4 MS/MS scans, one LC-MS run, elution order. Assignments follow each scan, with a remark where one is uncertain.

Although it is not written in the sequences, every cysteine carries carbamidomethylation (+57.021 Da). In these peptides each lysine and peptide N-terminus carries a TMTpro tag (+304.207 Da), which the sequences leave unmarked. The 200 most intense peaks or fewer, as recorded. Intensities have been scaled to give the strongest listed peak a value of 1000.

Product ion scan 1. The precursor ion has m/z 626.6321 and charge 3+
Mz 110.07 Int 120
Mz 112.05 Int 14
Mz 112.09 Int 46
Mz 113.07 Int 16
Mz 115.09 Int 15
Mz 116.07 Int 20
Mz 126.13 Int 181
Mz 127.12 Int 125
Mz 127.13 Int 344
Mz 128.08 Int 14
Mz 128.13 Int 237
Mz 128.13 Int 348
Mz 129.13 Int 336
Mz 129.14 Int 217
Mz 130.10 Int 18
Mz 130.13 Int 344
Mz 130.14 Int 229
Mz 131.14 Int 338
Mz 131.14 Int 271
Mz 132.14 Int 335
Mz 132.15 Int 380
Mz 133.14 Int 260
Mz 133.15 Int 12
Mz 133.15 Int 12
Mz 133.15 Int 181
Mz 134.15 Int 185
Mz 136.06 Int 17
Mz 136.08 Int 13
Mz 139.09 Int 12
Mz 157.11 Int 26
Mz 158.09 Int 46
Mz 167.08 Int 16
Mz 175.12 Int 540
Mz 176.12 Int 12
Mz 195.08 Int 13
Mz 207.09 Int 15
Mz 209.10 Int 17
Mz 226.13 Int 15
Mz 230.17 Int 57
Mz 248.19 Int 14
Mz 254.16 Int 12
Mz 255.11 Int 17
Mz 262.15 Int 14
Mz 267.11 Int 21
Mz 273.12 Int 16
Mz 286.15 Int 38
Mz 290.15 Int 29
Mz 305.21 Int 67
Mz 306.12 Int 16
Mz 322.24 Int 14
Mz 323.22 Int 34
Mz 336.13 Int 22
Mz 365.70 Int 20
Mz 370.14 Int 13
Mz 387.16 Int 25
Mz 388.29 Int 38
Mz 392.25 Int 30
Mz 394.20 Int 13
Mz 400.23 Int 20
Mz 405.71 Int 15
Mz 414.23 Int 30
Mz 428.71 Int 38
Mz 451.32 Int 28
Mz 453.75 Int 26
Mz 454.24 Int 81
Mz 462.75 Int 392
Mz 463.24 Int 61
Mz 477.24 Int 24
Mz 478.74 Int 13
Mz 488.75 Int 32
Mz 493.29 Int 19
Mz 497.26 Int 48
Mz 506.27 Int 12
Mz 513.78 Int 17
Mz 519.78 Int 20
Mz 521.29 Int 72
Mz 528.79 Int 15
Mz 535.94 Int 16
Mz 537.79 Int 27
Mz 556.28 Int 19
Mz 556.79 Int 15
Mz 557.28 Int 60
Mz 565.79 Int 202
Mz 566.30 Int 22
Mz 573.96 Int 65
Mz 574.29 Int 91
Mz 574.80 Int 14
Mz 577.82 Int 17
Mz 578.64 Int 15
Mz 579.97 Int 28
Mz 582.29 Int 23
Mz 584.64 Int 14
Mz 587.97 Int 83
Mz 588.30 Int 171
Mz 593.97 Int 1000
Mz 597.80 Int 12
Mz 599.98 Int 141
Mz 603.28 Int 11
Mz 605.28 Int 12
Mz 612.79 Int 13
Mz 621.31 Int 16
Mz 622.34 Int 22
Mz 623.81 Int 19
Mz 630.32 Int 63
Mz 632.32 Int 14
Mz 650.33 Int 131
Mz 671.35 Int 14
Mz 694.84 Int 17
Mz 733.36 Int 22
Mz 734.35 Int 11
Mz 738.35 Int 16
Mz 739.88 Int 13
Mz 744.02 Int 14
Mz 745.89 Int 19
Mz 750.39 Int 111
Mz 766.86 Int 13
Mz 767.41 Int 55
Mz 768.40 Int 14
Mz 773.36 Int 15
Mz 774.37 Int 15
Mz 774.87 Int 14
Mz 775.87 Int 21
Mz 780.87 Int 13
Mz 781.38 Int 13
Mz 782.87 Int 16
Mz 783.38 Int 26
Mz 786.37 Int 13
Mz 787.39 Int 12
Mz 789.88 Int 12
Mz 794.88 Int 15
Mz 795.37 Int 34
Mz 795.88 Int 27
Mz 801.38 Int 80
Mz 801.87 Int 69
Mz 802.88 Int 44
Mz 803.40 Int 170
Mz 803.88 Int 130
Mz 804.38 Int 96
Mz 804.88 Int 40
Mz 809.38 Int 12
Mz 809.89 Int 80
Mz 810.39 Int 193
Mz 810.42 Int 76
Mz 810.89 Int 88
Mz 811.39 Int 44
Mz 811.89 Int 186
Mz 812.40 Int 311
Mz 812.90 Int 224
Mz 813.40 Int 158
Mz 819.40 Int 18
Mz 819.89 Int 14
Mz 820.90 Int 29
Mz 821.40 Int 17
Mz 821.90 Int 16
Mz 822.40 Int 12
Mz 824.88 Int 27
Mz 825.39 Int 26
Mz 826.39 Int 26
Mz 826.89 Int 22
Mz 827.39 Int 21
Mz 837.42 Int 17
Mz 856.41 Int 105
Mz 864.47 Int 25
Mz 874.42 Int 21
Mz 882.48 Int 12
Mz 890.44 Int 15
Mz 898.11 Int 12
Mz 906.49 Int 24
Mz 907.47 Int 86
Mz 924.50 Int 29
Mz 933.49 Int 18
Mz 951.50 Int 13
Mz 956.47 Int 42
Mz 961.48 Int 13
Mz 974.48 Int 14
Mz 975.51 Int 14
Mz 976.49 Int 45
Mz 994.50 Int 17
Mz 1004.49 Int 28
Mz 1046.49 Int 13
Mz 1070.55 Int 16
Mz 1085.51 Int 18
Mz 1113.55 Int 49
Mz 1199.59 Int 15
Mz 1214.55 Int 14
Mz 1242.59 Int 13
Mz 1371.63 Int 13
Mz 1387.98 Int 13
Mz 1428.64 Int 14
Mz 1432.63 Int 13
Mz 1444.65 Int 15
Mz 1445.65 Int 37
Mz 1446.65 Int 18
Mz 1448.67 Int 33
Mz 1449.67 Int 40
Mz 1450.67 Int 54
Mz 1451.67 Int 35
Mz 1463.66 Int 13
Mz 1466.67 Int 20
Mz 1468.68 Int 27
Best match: SEEHS[Phospho]PPRGINDR
Certainty: 99%
Backbone bonds with an ion: 10 of 12
From protein: RNA-binding protein 12B (RBM12B, Q8IXT5)
Taxon: Homo sapiens
Observed mass: 1876.874 Da
Labelled peaks: parent-H3PO4+++ = 593.97; y1+ = 175.12; y8++ = 462.75; reporter ion = 132.15; reporter ion = 128.13; reporter ion = 127.13; reporter ion = 130.13; reporter ion = 131.14; reporter ion = 129.13; reporter ion = 132.14; reporter ion = 131.14; reporter ion = 133.14; reporter ion = 128.13; reporter ion = 130.14; reporter ion = 129.14; y10-H3PO4++ = 565.79; reporter ion = 134.15; reporter ion = 126.13; reporter ion = 133.15; b12-H3PO4++ = 803.40; b3+ = 650.33; reporter ion = 127.12; imm(H) = 110.07; b5-H3PO4+ = 856.41; y5+ = 574.29; y8-NH3+ = 907.47; y8-NH3++ = 454.24; y7-NH3+ = 810.42; b2+ = 521.29; tag ion = 305.21; y11-H3PO4++ = 630.32; y9-H3PO4++ = 497.26; y1-NH3+ = 158.09; imm(R-NH3) = 112.09; b5-H3PO4++ = 428.71; b1+ = 392.25; y7++ = 414.23; y8+ = 924.50; y2+ = 290.15; y8-H2O++ = 453.75; y1-H2O+ = 157.11; y3-NH3+ = 387.16; y8-H2O+ = 906.49; b6-H3PO4++ = 477.24; a3+ = 622.34; y10-H3PO4++ 13C = 566.30; internal EH = 267.11; y6++ = 365.70; b11-H3PO4++ = 745.89; a2+ = 493.29; y5-H2O+ = 556.28; y12-H3PO4++ = 694.84; y2-NH3+ = 273.12; b11++ = 794.88; y7-NH3++ = 405.71; b3-H2O+ = 632.32; b4++ = 394.20; b11-NH3++ = 786.37; y1+ 13C = 176.12; b4+ = 787.39; reporter ion = 133.15; reporter ion = 133.15; internal PR = 254.16

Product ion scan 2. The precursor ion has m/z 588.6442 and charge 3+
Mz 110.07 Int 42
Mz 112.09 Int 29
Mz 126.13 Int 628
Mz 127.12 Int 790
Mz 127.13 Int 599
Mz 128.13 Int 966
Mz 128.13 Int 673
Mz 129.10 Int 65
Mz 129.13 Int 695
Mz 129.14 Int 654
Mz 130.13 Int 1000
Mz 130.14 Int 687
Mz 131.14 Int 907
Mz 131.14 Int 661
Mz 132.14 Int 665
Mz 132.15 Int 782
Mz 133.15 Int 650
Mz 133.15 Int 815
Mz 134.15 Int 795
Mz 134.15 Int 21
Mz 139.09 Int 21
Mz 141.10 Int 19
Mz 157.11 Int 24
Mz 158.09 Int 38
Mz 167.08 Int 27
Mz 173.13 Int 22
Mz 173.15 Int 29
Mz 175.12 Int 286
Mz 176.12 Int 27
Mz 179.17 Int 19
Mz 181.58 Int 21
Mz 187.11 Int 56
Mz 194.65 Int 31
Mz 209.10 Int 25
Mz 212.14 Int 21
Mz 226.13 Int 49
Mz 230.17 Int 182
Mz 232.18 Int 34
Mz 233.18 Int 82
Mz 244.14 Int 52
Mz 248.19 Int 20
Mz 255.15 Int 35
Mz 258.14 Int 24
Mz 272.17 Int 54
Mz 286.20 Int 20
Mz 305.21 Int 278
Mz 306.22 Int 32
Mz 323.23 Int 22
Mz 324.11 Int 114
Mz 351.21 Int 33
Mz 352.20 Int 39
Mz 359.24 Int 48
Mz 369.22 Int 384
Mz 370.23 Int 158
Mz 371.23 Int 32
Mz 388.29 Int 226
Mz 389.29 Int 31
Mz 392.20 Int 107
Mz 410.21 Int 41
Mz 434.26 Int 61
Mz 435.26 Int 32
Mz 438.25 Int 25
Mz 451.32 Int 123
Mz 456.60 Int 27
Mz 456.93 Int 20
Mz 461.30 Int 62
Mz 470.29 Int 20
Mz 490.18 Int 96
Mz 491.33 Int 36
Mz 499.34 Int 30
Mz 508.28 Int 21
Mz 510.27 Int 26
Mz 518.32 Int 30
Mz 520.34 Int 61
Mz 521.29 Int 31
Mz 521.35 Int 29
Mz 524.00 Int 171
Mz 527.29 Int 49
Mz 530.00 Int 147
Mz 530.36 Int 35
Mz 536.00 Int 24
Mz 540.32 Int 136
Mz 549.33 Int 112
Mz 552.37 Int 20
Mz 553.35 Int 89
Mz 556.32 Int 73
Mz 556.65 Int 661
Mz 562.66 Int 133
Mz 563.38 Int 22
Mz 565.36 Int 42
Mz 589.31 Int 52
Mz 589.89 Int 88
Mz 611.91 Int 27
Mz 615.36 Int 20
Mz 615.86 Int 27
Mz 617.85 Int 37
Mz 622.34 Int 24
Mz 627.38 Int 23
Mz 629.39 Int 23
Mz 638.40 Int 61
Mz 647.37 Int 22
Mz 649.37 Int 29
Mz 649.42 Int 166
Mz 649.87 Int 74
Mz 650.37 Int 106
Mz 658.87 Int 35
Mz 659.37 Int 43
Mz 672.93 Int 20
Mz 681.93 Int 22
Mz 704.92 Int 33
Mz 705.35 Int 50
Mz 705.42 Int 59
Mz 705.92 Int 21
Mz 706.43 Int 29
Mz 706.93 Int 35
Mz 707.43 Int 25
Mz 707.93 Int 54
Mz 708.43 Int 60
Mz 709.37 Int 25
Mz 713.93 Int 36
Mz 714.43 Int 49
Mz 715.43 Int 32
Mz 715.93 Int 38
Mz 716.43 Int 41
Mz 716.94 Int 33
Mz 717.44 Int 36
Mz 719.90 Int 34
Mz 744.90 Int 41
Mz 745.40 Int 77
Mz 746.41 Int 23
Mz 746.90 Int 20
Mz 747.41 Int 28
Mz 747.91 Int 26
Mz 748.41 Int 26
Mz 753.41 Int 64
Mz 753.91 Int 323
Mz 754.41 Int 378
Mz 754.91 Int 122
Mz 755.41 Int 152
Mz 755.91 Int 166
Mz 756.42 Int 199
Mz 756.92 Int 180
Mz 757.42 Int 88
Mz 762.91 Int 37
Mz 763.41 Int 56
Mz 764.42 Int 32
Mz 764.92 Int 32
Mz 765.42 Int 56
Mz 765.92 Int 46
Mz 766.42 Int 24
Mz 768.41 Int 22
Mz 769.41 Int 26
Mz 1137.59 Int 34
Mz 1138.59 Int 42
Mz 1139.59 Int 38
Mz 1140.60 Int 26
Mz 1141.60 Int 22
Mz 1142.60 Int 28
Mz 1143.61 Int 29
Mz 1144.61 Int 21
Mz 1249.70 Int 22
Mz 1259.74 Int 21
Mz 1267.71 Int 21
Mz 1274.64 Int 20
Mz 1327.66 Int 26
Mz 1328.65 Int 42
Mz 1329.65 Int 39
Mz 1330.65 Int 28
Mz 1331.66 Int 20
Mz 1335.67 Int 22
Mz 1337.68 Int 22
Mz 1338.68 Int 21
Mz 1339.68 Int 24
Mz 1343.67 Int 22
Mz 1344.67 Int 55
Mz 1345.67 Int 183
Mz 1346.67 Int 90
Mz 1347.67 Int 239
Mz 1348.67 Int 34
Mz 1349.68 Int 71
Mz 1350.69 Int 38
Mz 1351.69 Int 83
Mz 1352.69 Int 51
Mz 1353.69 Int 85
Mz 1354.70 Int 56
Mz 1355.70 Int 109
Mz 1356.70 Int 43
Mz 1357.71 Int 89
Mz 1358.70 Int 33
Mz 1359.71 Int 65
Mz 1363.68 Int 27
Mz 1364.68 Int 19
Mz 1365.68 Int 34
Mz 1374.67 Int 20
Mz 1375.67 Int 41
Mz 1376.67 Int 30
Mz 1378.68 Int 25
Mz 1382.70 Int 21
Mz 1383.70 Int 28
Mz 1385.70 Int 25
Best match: ESTSSKS[Phospho]PPR
Certainty: 60%
Competing matches: EST[Phospho]SSKSPPR, 10%; ESTS[Phospho]SKSPPR, 10%; ESTSS[Phospho]KSPPR, 5%
From protein: General transcription factor II-I (GTF2I, P78347)
Taxon: Homo sapiens
Observed mass: 1762.911 Da
Labelled peaks under the best match: reporter ion = 130.13; reporter ion = 128.13; reporter ion = 131.14; reporter ion = 133.15; reporter ion = 134.15; reporter ion = 127.12; reporter ion = 132.15; reporter ion = 129.13; reporter ion = 130.14; reporter ion = 128.13; reporter ion = 132.14; reporter ion = 131.14; reporter ion = 129.14; reporter ion = 133.15; reporter ion = 126.13; reporter ion = 127.13; y3+ = 369.22; y1+ = 175.12; tag ion = 305.21; y3+ 13C = 370.23; b1+ = 434.26; y2+ = 272.17; y3-NH3+ = 352.20; y1-NH3+ = 158.09; y2-NH3+ = 255.15; y3-H2O+ = 351.21; y3+ 13C2 = 371.23; tag ion 13C = 306.22; b1+ 13C = 435.26; b2+ = 521.29; b7-H3PO4++ = 649.37; imm(R-NH3) = 112.09; y1+ 13C = 176.12; b7-NH3+ = 1378.68; b4+ = 709.37; y4-H3PO4+ = 438.25; b3+ = 622.34; y1-H2O+ = 157.11; reporter ion = 134.15

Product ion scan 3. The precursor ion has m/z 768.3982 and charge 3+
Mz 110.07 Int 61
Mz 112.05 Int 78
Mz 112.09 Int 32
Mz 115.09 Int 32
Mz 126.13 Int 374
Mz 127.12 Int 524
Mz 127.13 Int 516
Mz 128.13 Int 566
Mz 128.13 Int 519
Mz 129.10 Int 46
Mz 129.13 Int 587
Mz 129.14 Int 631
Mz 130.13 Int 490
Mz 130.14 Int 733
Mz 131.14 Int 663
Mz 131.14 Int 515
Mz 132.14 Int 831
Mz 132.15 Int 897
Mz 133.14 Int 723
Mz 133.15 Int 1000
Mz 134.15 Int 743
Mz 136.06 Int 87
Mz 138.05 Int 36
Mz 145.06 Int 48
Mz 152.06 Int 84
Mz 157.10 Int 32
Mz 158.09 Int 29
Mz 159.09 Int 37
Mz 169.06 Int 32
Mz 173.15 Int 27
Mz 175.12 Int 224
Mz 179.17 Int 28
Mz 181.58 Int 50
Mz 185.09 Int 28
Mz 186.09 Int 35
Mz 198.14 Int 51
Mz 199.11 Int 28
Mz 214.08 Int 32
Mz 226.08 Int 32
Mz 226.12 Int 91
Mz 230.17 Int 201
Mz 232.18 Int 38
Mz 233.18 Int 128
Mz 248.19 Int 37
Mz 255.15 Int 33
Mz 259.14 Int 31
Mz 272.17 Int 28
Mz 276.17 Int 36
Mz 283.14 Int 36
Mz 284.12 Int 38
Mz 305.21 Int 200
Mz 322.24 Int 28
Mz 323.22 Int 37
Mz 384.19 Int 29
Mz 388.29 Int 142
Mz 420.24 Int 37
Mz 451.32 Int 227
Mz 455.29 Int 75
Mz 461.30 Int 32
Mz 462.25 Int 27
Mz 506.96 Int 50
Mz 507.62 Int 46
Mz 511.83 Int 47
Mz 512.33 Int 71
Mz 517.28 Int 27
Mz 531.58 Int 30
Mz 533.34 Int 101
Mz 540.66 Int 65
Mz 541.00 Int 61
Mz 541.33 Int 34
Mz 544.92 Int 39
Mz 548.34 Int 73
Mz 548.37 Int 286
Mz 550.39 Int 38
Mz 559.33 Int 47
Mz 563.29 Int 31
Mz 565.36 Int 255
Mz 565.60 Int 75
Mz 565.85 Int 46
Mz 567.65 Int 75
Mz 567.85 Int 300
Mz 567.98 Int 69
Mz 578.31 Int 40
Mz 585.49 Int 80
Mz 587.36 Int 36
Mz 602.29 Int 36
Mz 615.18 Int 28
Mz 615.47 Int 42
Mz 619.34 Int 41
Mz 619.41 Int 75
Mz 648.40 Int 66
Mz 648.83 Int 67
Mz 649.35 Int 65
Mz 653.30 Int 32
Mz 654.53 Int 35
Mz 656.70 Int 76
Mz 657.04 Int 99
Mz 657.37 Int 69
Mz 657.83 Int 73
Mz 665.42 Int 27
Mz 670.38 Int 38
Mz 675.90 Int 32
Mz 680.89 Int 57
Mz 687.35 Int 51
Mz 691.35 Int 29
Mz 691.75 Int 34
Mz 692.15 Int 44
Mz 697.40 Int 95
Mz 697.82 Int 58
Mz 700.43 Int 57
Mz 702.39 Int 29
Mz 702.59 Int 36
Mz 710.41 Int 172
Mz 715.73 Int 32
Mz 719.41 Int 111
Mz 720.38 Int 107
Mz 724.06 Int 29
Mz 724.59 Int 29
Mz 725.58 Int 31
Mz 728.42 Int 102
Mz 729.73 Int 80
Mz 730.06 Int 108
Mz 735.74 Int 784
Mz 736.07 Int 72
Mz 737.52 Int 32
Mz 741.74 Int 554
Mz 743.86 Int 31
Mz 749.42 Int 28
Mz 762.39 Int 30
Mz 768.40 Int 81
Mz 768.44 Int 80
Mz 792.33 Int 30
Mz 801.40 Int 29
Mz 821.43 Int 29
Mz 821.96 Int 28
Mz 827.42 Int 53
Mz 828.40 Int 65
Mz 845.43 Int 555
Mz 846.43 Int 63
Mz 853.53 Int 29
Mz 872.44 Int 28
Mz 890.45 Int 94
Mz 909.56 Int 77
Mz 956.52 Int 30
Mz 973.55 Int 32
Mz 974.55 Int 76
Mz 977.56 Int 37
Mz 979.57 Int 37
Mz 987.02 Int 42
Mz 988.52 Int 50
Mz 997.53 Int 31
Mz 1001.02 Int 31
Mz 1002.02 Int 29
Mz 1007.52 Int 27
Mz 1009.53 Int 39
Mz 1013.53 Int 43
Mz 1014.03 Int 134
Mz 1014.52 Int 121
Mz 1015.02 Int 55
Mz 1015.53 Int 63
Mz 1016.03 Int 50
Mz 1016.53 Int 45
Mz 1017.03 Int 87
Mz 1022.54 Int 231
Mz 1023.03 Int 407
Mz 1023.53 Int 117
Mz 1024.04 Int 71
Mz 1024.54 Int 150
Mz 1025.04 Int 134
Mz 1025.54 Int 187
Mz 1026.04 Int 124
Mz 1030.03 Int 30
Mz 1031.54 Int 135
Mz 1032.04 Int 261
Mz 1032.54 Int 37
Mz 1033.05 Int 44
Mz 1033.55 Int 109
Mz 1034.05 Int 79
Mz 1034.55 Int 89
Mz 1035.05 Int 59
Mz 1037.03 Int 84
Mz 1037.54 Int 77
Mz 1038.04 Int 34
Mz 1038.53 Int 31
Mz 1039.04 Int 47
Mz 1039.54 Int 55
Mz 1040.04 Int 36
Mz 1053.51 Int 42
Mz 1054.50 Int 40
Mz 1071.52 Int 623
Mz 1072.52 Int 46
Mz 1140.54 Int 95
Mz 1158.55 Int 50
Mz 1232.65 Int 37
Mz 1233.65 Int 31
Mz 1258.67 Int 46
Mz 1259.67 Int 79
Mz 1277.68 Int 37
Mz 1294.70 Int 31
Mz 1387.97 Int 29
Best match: KGDRS[Phospho]PEPGQTWTR
Certainty: 90%
Backbone bonds with an ion: 10 of 13
From protein: Neuroblast differentiation-associated protein AHNAK (AHNAK, Q09666)
Taxon: Homo sapiens
Observed mass: 2302.173 Da
Labelled peaks: reporter ion = 133.15; reporter ion = 132.15; reporter ion = 132.14; parent-H3PO4+++ = 735.74; reporter ion = 134.15; reporter ion = 130.14; reporter ion = 133.14; reporter ion = 131.14; reporter ion = 129.14; y9+ = 1071.52; reporter ion = 129.13; reporter ion = 128.13; y7+ = 845.43; reporter ion = 127.12; reporter ion = 128.13; reporter ion = 127.13; reporter ion = 131.14; reporter ion = 130.13; reporter ion = 126.13; b5-H3PO4++ = 567.85; y1+ = 175.12; tag ion = 305.21; b4++ = 533.34; y10-H3PO4+ = 1140.54; parent+++ = 768.40; b3+ = 909.56; b3++ = 455.29; parent-H3PO4+++ 13C = 736.07; y11-H3PO4++ = 648.83; y7-NH3+ = 828.40; y7+ 13C = 846.43; b7-H3PO4++ = 680.89; y7-H2O+ = 827.42; y9+ 13C = 1072.52; y9-H2O+ = 1053.51; y9-NH3+ = 1054.50; internal EPG = 284.12; imm(W) = 159.09; y2+ = 276.17; internal PGQ = 283.14; b1+ = 737.52; imm(R-NH3) = 112.09; y4+ = 563.29; y2-NH3+ = 259.14; parent-H2O+++ = 762.39; y5+ = 691.35; y1-NH3+ = 158.09; internal PGQT = 384.19; b10-H3PO4++ = 821.96; y3+ = 462.25

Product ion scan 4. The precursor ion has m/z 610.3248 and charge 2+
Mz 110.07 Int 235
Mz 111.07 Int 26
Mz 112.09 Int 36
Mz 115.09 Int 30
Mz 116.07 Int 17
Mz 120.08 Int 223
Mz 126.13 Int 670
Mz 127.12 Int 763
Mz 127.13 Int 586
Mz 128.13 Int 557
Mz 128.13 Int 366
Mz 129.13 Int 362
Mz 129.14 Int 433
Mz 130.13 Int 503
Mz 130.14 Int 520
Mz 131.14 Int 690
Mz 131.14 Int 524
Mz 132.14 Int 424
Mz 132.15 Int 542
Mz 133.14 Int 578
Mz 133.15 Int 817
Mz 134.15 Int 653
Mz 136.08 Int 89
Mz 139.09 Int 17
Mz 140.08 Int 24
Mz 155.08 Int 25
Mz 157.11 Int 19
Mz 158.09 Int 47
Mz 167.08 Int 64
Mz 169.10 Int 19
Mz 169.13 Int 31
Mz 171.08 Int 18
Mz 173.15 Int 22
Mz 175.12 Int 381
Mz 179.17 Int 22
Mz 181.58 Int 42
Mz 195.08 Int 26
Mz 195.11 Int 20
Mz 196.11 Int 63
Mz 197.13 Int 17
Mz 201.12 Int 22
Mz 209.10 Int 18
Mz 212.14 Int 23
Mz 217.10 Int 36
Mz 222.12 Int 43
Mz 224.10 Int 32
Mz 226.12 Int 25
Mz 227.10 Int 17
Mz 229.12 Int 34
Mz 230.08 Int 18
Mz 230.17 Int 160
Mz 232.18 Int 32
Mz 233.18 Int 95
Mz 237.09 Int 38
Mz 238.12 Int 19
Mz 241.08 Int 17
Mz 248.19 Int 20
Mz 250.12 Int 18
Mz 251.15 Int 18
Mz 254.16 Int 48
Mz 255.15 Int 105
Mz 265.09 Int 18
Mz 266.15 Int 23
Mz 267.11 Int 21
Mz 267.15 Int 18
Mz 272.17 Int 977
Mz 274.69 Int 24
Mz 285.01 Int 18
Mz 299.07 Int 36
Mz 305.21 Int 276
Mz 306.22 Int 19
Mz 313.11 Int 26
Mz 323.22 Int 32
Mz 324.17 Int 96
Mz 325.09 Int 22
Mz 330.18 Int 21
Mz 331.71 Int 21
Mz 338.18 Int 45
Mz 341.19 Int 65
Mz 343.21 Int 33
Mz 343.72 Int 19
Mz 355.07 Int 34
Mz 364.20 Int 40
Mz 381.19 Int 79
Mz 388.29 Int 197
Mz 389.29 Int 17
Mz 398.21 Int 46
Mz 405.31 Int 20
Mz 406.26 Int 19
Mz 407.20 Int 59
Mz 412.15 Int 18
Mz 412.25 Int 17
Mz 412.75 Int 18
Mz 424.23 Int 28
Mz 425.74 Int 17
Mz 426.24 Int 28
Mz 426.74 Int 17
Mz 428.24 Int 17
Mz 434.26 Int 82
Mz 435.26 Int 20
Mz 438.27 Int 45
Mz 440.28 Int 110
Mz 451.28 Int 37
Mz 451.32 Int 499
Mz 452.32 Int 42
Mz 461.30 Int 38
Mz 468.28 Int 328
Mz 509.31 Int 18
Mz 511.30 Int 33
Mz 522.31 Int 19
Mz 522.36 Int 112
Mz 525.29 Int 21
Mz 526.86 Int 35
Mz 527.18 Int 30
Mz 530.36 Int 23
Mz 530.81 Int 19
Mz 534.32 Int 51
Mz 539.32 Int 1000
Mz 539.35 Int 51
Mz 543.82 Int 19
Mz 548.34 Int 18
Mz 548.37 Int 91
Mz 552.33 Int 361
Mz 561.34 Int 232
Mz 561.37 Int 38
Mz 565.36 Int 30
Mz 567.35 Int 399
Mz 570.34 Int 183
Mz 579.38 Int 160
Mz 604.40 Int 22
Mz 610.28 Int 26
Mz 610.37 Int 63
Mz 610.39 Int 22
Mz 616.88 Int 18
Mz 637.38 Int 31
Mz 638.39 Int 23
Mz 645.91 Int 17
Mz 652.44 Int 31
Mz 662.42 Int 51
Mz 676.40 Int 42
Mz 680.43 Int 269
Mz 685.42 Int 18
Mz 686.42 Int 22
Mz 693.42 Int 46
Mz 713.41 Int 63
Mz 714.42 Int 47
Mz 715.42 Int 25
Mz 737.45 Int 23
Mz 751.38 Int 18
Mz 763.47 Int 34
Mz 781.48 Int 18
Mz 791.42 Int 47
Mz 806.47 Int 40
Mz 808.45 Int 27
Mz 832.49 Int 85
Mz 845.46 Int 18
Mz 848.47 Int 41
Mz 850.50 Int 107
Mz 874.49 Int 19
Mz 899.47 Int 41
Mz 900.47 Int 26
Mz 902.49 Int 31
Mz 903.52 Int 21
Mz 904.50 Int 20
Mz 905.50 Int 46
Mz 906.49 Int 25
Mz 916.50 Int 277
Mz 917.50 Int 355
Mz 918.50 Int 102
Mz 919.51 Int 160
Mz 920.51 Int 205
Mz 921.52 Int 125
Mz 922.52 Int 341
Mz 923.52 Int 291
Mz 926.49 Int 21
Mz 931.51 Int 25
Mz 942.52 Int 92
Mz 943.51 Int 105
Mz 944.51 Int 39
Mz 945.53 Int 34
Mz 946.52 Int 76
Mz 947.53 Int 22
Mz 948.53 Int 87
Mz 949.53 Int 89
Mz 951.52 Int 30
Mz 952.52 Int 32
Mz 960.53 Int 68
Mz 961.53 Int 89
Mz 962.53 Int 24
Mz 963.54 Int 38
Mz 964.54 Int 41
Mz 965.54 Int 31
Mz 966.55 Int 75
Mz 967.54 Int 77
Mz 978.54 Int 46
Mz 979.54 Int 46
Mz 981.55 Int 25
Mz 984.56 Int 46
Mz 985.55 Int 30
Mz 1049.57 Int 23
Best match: YVLTS[Phospho]PR
Certainty: 98%
Backbone bonds with an ion: 6 of 6
From protein: Coiled-coil domain-containing protein 177 (CCDC177, Q9NQR7)
Taxon: Homo sapiens
Observed mass: 1218.635 Da
Labelled peaks: y2+ = 272.17; reporter ion = 133.15; reporter ion = 127.12; reporter ion = 131.14; reporter ion = 126.13; reporter ion = 134.15; reporter ion = 127.13; reporter ion = 133.14; reporter ion = 128.13; reporter ion = 132.15; reporter ion = 131.14; reporter ion = 130.14; reporter ion = 130.13; reporter ion = 129.14; reporter ion = 132.14; b2+ = 567.35; y1+ = 175.12; reporter ion = 128.13; reporter ion = 129.13; b1+ = 468.28; tag ion = 305.21; b3+ = 680.43; parent-H3PO4++ = 561.34; a1+ = 440.28; b5-H3PO4+ = 850.50; y2-NH3+ = 255.15; imm(Y) = 136.08; y3-H3PO4+ = 341.19; a2+ = 539.35; b3-H2O+ = 662.42; y2-H2O+ = 254.16; y1-NH3+ = 158.09; imm(R-NH3) = 112.09; b4-H2O+ = 763.47; a3+ = 652.44; tag ion 13C = 306.22; y1-H2O+ = 157.11; b4+ = 781.48

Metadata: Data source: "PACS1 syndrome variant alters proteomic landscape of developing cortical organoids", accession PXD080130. Origin (species): Homo sapiens. Organoids were sonicated and digested with trypsin on S-Traps, then labelled in five TMTpro 16-plexes with a pooled reference channel. Peptides were split for high-pH reverse-phase fractionation (8 fractions) and Fe-NTA phosphopeptide enrichment (5 fractions), then analysed on an Orbitrap Fusion Lumos. Sample details: material: cortical organoids. Protein cleavage by trypsin. Spectra were acquired by HCD fragmentation; the instrument was Orbitrap Fusion Lumos.